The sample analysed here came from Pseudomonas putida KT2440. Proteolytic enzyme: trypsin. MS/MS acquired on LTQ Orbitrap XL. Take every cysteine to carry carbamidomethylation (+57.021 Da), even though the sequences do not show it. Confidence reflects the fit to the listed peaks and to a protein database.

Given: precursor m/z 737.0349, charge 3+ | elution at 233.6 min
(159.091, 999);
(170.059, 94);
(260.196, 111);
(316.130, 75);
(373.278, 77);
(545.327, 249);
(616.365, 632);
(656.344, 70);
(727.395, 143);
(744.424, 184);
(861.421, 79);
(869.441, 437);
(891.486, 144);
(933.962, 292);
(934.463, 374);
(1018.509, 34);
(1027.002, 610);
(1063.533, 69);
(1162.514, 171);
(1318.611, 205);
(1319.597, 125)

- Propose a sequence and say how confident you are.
  GVWEFRLEEGDFQAGDLIK - very high

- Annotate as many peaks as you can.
  imm W at 159.091; y2+ at 260.196; int WE at 316.130; y3+ at 373.278; y5+ at 545.327; y6+ at 616.365; y7-NH3+ at 727.395; y7+ at 744.424; y15++ at 869.441; y8+ at 891.486; y16++ at 933.962; y16++ isotope at 934.463; y17++ at 1027.002; y10+ at 1063.533; b11+ at 1318.611

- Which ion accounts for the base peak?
  The ion at m/z 159.091 is imm W, corresponding to the immonium ion of tryptophan.

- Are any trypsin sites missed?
  1, after R6.

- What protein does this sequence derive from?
  Large ribosomal subunit protein uL3 (rplC, Q88QN5), residues 79 to 97.